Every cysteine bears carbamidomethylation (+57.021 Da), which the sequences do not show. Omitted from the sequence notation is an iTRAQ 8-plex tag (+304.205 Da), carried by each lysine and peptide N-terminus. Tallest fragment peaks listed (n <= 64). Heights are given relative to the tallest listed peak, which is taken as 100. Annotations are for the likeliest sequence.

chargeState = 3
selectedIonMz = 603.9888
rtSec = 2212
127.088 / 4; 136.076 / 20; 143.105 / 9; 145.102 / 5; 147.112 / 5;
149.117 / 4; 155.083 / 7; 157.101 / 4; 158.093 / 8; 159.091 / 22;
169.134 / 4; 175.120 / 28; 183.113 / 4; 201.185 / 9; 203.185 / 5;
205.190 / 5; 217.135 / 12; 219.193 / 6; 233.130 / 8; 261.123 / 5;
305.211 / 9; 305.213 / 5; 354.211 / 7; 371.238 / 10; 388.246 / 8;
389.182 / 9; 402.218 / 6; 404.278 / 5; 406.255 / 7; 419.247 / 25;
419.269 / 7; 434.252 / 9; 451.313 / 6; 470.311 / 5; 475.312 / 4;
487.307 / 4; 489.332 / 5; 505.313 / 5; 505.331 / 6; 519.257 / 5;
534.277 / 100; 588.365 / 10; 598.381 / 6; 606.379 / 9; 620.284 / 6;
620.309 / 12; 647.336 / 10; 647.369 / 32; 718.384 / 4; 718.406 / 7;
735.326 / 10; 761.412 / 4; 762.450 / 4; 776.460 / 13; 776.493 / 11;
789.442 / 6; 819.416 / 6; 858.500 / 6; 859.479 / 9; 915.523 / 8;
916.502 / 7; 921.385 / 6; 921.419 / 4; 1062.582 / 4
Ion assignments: 175.120 [y1] | 159.091 [Imm-W] | 620.309 [y6] | 776.493 [b5] | 588.365 [b3-H2O] | 735.326 [y7] | 606.379 [b3] | 158.093 [y1-NH3] | 406.255 [b1] | 505.331 [b2] | 519.257 [y5] | 305.213 [intact tag] | 921.419 [y8]
Rank 1: TVTLGIWDTAGSER, 99%
Modifications: only the fixed ones; Elemental formula: C72[13C]7H128N21[15N]O26; Calculated monoisotopic mass: 1808.9575 Da; Precursor error: -7.2 ppm; Intensity explained: 22%; Backbone bonds with an ion: 9 of 13; From protein: RAB24, member RAS oncogene family (RAB24, A0ABI7Z8Q9); Precursor neutral mass: 1808.945 Da; Order not fixed by the main ion series: L4-G5, A10-E13

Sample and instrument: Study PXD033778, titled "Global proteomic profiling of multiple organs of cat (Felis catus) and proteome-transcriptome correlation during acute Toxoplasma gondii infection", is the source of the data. Species: Felis catus. Conditions of this sample: time: 7 days post-infection. The digest was prepared with trypsin. The peptides were measured on TripleTOF 5600.